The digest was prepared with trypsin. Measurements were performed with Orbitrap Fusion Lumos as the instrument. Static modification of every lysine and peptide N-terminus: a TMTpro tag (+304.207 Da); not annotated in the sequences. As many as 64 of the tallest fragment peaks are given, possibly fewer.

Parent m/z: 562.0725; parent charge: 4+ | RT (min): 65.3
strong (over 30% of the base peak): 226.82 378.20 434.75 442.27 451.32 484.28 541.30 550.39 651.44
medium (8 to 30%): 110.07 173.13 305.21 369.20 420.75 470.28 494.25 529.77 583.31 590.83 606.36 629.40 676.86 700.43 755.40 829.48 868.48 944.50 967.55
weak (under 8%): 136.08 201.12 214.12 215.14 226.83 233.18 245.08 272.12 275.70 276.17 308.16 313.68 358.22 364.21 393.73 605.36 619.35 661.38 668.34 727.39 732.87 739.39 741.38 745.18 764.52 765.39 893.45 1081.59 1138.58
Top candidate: HPSEIVNVGDEITVK
ID confidence: 99%
Could also be: none found
Elemental formula: C87[13C]14H167N21[15N]4O31
Calculated mass: 2244.2611 Da
Precursor error: -0.1 ppm
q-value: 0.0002
Measured neutral mass: 2244.261 Da
Residues the ladder does not order: P2-S3
Peak annotations: 110.07 -> imm H | 173.13 -> int(TV-CO) | 201.12 -> int(TV) | 214.12 -> int(VN) | 215.14 -> int(IT) | 245.08 -> int(DE) | 272.12 -> int(VGD) | 275.70 -> y2²⁺ | 305.21 -> intact tag | 313.68 -> b3²⁺ | 369.20 -> b4-H2O²⁺ | 378.20 -> b4²⁺ | 434.75 -> b5²⁺ | 442.27 -> b1 | 451.32 -> y1 | 484.28 -> b6²⁺ | 541.30 -> b7²⁺ | 550.39 -> y2 | 590.83 -> b8²⁺ | 619.35 -> b9²⁺ | 651.44 -> y3 | 668.34 -> b10-NH3²⁺ | 676.86 -> b10²⁺ | 732.87 -> b11-NH3²⁺ | 741.38 -> b11²⁺ | 755.40 -> b4 | 764.52 -> y4 | 868.48 -> b5 | 967.55 -> b6 | 1081.59 -> b7
Another precursor seems to contribute: MLGHDEAVLLER, 3+, precursor 562.98. Ions: 606.36 -> b3 | 629.40 -> y5 | 700.43 -> y6 | 829.48 -> y7 | 944.50 -> y8 | 1138.58 -> y10